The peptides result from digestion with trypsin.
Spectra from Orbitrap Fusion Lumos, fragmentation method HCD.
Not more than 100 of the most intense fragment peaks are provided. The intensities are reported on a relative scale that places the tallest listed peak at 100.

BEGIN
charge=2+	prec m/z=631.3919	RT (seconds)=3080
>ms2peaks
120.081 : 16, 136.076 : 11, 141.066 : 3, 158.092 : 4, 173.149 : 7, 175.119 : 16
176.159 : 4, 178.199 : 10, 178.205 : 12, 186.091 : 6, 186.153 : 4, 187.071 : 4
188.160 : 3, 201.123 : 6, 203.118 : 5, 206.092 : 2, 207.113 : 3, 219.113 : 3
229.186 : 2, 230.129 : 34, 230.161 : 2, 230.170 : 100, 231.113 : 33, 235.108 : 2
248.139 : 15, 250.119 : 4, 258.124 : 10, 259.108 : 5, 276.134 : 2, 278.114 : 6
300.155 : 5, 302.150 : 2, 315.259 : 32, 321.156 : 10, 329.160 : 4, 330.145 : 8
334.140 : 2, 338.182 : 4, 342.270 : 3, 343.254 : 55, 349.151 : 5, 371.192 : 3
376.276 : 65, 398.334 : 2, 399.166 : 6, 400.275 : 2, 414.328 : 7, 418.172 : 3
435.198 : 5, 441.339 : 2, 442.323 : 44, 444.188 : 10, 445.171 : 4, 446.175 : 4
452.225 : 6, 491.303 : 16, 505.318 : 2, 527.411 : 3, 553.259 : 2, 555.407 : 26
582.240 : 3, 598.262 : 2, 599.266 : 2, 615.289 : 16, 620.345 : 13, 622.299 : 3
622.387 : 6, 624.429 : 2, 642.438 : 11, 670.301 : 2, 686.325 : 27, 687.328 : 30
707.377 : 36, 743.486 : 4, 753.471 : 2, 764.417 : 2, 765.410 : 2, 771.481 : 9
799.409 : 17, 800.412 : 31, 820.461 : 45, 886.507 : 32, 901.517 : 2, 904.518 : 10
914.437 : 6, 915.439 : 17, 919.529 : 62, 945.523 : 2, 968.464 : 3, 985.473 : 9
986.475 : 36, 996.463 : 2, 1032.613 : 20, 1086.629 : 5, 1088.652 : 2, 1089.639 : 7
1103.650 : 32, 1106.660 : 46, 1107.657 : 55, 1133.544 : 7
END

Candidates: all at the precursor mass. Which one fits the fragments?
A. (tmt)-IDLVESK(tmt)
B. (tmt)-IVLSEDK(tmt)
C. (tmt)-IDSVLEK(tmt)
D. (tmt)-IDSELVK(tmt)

B fits best. Count the b and y ions that match: 4 for A, 12 for B, 5 for C and 4 for D.

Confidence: near certain
Peaks accounted for: 376.28 is y1; 491.30 is y2; 620.35 is y3; 707.38 is y4; 820.46 is y5; 919.53 is y6; 343.25 is b1; 442.32 is b2; 555.41 is b3; 642.44 is b4; 771.48 is b5; 886.51 is b6; 901.52 is y6-H2O; 624.43 is b4-H2O; 753.47 is b5-H2O; 315.26 is a1; 414.33 is a2; 527.41 is a3; 743.49 is a5; 622.39 is p-H2O++; 230.17 is tag ion